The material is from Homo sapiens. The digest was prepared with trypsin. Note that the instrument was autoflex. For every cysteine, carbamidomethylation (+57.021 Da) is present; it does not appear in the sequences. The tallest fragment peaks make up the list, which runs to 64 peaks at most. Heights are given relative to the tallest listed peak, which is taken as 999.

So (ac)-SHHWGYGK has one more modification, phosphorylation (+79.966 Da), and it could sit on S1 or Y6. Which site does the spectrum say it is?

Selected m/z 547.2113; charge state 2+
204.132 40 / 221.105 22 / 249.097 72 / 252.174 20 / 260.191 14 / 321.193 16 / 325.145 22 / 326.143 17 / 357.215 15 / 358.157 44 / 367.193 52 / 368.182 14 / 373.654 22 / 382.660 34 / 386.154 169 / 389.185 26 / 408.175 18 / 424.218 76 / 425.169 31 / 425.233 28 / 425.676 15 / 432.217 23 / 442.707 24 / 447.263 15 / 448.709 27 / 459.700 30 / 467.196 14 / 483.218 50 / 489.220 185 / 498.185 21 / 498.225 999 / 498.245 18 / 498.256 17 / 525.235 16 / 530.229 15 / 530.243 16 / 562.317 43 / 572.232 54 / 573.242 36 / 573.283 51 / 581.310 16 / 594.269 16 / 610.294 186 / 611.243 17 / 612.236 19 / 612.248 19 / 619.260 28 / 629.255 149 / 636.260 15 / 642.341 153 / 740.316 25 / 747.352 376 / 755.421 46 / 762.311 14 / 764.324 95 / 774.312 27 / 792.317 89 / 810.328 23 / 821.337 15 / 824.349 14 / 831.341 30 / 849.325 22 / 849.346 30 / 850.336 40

y4 at 424.218, y5 at 610.294 and y6 at 747.352 can be matched with the modification on S1, but not with it on Y6. So it is S1: (ac)-S(ph)HHWGYGK.

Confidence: secure
Fragment ions:
  204.132 y2
  367.193 y3
  424.218 y4
  610.294 y5
  747.352 y6
  442.707 y7^2
  249.097 b2-H3PO4
  386.154 b3-H3PO4
  572.232 b4-H3PO4
  629.255 b5-H3PO4
  792.317 b6-H3PO4
  849.346 b7-H3PO4
  425.169 b7-H3PO4^2
  498.225 parent-H3PO4^2